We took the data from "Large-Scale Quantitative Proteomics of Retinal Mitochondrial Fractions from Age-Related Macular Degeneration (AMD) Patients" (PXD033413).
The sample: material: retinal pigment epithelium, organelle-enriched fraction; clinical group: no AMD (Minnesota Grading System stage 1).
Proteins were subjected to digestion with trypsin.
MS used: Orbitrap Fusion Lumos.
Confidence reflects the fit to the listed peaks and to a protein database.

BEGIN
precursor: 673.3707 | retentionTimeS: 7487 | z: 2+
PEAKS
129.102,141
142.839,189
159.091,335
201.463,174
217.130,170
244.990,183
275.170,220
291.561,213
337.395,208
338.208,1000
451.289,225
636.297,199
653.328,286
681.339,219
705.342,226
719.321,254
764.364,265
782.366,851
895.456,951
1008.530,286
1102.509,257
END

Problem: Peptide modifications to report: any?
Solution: Affirmative: cyclisation to pyroglutamate on the N-terminus.

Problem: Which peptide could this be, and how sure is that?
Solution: [Gln->pyro-Glu]-QIILLEQSYQK
Match confidence: 99%

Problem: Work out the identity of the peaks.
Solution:
| m/z | ion |
|---|---|
| 129.102 | y_1-H2O |
| 275.170 | y_2 |
| 338.208 | b_3 |
| 451.289 | b_4 |
| 636.297 | y_5-NH3 |
| 653.328 | y_5 |
| 764.364 | y_6-H2O |
| 782.366 | y_6 |
| 895.456 | y_7 |
| 1008.530 | y_8 |

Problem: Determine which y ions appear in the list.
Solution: y2, y5, y6, y7 and y8.